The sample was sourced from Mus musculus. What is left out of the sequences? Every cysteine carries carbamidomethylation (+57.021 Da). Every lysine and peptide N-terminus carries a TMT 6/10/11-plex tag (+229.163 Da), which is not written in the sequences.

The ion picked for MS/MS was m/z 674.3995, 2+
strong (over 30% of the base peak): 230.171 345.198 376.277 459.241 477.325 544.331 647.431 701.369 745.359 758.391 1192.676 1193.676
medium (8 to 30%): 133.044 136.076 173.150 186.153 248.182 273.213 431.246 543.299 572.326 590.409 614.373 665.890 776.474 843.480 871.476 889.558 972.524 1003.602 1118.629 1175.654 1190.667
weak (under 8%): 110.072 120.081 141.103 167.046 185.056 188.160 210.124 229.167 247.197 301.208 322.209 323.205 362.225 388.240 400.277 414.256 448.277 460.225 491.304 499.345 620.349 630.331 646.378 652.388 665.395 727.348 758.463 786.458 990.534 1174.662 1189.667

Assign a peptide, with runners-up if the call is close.
- DNIQ[Deamidated]GITK (confidence 99%)

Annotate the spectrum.
230.171: cleaved tag, 345.198: b1, 376.277: y1, 431.246: a2, 459.241: b2, 477.325: y2, 544.331: a3, 572.326: b3, 590.409: y3, 647.431: y4, 665.395: p-H2O++, 665.890: p-NH3++, 701.369: b4, 758.391: b5, 758.463: y5-H2O, 776.474: y5, 843.480: a6, 871.476: b6, 889.558: y6, 972.524: b7, 1003.602: y7

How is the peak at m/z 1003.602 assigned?
You are looking at y7 at m/z 1003.602, which corresponds to the last 7 residues (NIQGITK), charge 1+.

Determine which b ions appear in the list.
b1, b2, b3, b4, b5, b6 and b7.

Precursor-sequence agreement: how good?
The deviation from the calculated m/z of 674.3978 is +2.5 ppm.